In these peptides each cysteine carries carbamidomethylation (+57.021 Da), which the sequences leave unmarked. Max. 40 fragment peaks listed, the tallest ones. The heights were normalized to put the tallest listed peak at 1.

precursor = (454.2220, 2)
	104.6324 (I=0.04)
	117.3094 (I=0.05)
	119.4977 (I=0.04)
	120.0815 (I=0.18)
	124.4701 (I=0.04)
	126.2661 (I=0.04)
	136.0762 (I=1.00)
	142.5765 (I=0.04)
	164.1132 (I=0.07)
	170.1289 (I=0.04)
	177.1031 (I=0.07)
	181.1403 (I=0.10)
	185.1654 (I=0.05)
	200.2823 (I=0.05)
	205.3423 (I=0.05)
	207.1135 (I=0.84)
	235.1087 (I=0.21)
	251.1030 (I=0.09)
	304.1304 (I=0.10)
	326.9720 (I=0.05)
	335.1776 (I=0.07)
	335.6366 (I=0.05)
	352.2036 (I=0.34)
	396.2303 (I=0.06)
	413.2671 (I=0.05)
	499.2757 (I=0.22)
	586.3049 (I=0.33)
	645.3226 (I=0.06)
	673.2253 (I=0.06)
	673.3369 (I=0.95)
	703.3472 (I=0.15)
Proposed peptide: AYSSFGGGR[Label:13C(6)]
Est. probability: 99%
Molecular formula: C33[13C]6H56N12O13
Theoretical neutral mass: 906.4291 Da
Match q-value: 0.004
Protein match: Eukaryotic translation initiation factor 4H (EIF4H, Q15056)
Location: 11-19
Species: Homo sapiens
Order not fixed by the main ion series: A1-Y2
Marked peaks: y1 181.14; y4 352.20; y5 499.28; y6 586.30; y7 673.34; b2 235.11; y1-NH3 164.11; y4-NH3 335.18; b3-H2O 304.13; a2 207.11; internal-YS 251.10; immonium F 120.08; immonium Y 136.08

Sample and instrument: Origin (species): Homo sapiens. Gastric cancer cell lysates mixed with a heavy SILAC-labelled reference proteome, digested, peptides fractionated, and fractions analysed by LC-MS/MS on a Q Exactive. Sample details: strain: SNU-5; material: cells; health: stomach cancer; fraction: fraction 7. The protein sample was treated with trypsin for digestion. Mass spectrometer: Q Exactive. Fragmentation method: HCD.